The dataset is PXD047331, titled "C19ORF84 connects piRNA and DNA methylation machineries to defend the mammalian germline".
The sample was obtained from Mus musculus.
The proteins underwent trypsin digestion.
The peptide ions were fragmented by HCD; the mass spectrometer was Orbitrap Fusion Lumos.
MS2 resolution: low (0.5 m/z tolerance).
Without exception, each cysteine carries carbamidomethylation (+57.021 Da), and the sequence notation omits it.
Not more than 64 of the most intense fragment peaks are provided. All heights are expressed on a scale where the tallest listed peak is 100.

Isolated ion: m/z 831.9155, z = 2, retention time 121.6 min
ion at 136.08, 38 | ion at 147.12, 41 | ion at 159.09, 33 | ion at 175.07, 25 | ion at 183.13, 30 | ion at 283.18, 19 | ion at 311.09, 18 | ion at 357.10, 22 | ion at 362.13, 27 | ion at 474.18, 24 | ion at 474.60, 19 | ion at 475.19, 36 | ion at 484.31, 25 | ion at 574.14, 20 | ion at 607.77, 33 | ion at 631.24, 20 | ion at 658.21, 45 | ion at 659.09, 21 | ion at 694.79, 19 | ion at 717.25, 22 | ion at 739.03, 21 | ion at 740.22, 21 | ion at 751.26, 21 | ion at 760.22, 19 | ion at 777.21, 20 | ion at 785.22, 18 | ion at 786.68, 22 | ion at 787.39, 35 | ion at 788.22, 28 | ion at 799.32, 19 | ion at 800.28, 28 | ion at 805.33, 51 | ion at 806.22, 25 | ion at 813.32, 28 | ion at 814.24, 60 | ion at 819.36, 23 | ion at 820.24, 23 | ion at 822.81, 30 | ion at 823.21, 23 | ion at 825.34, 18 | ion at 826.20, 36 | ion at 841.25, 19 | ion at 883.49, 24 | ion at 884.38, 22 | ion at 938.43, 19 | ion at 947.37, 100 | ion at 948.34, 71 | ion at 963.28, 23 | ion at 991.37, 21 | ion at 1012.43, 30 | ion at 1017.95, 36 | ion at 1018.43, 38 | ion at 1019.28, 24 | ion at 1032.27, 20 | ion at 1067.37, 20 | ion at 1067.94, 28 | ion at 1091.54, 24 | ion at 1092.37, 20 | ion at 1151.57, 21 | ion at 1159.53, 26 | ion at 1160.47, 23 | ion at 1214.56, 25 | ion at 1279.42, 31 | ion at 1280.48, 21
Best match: LNEFM[+15.9949]AGFYVITNK
Confidence: highly likely, 90%
Mods: oxidation on M5
Molecular formula: C77H115N17O22S
Calculated monoisotopic mass: 1661.8123 Da
Error: +2.5 ppm
Bond coverage: 6 of 13
Stretches of unproven order: L1-E3, A6-V10, T12-N13
Peaks accounted for:
y1 147.12
y3 362.13
y4 475.19
y9 1012.43
y10 1159.53
b3 357.10
a7 751.26
p-H2O^2+ 822.81
imm(Y) 136.08
y10 isotope 1160.47